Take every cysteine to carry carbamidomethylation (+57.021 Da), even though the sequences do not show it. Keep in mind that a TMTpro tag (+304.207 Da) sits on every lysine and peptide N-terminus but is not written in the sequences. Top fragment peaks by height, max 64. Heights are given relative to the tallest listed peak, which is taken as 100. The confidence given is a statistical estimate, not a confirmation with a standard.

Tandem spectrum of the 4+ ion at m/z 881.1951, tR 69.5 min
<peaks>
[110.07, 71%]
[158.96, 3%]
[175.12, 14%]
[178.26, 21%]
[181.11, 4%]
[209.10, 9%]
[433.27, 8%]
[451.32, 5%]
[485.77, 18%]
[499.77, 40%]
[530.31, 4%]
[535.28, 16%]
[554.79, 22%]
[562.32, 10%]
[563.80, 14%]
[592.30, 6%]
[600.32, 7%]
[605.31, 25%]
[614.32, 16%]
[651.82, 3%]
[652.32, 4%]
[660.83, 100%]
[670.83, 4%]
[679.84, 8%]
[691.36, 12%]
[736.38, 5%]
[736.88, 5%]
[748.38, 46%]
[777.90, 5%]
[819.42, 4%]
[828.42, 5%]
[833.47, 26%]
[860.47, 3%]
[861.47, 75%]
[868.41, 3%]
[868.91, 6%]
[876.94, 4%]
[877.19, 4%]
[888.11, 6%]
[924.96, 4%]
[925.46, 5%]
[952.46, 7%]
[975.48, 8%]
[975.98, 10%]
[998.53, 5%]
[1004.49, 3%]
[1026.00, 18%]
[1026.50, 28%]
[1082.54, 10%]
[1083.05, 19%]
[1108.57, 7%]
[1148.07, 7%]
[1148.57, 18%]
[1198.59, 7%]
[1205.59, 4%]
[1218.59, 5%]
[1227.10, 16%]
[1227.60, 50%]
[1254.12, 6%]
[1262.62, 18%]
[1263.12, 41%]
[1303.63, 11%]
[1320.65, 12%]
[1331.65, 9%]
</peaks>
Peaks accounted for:
mz,ion
175.12,y1
530.31,y4
952.46,y7
1108.57,y8
554.79,y8²⁺
1320.65,y10
660.83,y10²⁺
868.41,y14²⁺
924.96,y15²⁺
975.48,y16²⁺
1026.00,y17²⁺
1082.54,y18²⁺
1148.07,y19²⁺
1198.59,y20²⁺
1227.10,y21²⁺
1262.62,y22²⁺
925.46,y24³⁺
433.27,b1
562.32,b2
691.36,b3
748.38,b4
861.47,b5
998.53,b6
499.77,b6²⁺
535.28,b7²⁺
563.80,b8²⁺
614.32,b9²⁺
679.84,b10²⁺
736.38,b11²⁺
1205.59,y9-H2O
1303.63,y10-NH3
651.82,y10-H2O²⁺
652.32,y10-NH3²⁺
1218.59,y21-NH3²⁺
1254.12,y22-NH3²⁺
605.31,b9-H2O²⁺
670.83,b10-H2O²⁺
777.90,b12-H2O²⁺
828.42,b13-H2O²⁺
833.47,a5
876.94,parent-NH3⁴⁺
181.11,int HA-CO
209.10,int HA
110.07,immonium H
736.88,b11²⁺ M+1
868.91,y14²⁺ M+1
877.19,parent-NH3⁴⁺ M+1
975.98,y16²⁺ M+1
1026.50,y17²⁺ M+1
1083.05,y18²⁺ M+1
1148.57,y19²⁺ M+1
1263.12,y22²⁺ M+1
Ranked matches:
* QEEGLHAGTMLTTLTAQDPDRYMQQNIR, probability 99%
Chemical formula: C142[13C]7H242N42[15N]2O50S2 | Theoretical neutral mass: 3520.7363 Da | Precursor mass error: +4.2 ppm | Bonds covered: 19 of 27 | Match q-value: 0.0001 | From protein: Cadherin-2 (Cdh2, P15116) | Protein positions: 506-533 | Precursor neutral mass: 3520.751 Da

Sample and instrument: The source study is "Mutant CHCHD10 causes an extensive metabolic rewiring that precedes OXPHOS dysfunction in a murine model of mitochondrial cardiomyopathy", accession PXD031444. Taxon: Mus musculus. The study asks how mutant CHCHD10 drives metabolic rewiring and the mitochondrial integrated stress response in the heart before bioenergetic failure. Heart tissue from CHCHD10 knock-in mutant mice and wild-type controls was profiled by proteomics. The sample: material: heart. Digested with trypsin. Mass spectrometer Orbitrap Fusion Lumos, fragmentation HCD.